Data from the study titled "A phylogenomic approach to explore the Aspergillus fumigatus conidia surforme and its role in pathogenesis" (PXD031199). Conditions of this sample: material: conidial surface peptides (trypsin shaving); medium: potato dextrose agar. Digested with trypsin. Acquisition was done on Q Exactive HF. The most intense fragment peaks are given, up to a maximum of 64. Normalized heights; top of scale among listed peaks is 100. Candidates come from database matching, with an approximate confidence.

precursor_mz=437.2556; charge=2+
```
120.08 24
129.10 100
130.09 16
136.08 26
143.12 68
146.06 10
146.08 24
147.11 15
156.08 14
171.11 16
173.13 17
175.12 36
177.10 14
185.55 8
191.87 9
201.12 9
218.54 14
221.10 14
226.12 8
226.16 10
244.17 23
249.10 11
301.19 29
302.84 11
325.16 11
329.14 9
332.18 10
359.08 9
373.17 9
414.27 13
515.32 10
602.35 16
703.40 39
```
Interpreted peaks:
- y_1 +K, 147.11
- y_2 +P, 244.17
- y_3 +G, 301.19
- y_4 +L, 414.27
- y_5 +T, 515.32
- y_6 +S, 602.35
- y_7 +T, 703.40
- b_2 +AV, 171.11
- y_1-H2O, 129.10
- y_1-NH3, 130.09
- y_2-H2O, 226.16
- a_2, 143.12
Best candidate: AVTSTLGPK - 99%
Molecular formula: C38H68N10O13
Monoisotopic mass: 872.4967 Da
Error: -0.1 ppm
Intensity explained: 55%
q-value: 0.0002
Neutral mass: 872.497 Da